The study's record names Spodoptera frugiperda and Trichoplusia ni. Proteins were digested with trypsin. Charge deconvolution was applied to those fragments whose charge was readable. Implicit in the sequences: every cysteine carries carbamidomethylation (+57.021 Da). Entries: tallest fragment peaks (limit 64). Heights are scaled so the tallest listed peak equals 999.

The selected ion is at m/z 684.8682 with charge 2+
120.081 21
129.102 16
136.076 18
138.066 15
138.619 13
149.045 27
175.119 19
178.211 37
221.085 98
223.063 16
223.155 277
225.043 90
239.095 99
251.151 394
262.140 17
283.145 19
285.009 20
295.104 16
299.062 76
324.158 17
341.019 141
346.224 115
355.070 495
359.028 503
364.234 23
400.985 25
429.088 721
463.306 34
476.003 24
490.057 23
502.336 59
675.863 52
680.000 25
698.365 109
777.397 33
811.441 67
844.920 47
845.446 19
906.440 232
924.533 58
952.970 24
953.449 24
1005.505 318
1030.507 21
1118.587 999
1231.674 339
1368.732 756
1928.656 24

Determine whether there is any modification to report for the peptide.
Nope.

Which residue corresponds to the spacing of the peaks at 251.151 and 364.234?
gap=113.083; residue=leucine or isoleucine (L/I); residue mass=113.084

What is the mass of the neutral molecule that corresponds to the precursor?
1367.722 Da, i.e. (m/z − 1.00728) × 2.

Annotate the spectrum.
[(1118.587, "y9"), (1368.732, "precursor"), (251.151, "b2"), (1231.674, "y10"), (1005.505, "y8"), (223.155, "a2"), (906.440, "y7"), (346.224, "b3-H2O"), (502.336, "y4"), (675.863, "precursor-H2O²⁺"), (463.306, "b4"), (777.397, "y6"), (364.234, "b3"), (175.119, "y1")]

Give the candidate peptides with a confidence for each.
HLLVECDLLTR, probability 0.99